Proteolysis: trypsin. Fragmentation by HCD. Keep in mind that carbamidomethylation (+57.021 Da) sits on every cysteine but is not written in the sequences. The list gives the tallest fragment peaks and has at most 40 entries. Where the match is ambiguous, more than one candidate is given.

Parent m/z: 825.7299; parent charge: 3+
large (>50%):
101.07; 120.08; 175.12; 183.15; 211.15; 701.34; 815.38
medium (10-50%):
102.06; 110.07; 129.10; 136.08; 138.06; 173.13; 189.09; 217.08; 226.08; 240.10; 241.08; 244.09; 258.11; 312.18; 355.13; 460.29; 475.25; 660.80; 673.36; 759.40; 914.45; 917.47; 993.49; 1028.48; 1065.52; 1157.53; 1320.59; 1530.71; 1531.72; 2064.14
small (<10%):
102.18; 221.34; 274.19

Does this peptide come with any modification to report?
No, nothing to report.

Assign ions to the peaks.
y1+ = 175.12, y2+ = 312.18, y3+ = 475.25, y5+ = 701.34, y6+ = 815.38, y7+ = 914.45, y8+ = 1028.48, y9+ = 1157.53, y10+ = 1320.59, y10++ = 660.80, y12+ = 1530.71, b2+ = 217.08, a2+ = 189.09, internal-PL-CO = 183.15, internal-PL = 211.15, internal-EN-H2O = 226.08, internal-EQ-H2O = 240.10, internal-EN = 244.09, internal-EQ = 258.11, imm(Q) = 101.07, imm(E) = 102.06, imm(H) = 110.07, imm(F) = 120.08, imm(Y) = 136.08, y12+ iso1 = 1531.72

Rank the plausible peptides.
SEQENPLFPIYENVNPEYHR [high, 99%]

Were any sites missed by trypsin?
No missed cleavages.

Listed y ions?
y1, y2, y3, y5, y6, y7, y8, y9, y10 and y12.

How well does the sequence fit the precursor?
The error is +7.1 ppm, given a calculated m/z of 825.7240.

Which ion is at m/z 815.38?
m/z: 815.38 | Ion: y6+ | Description: the last 6 residues (NPEYHR), charge 1+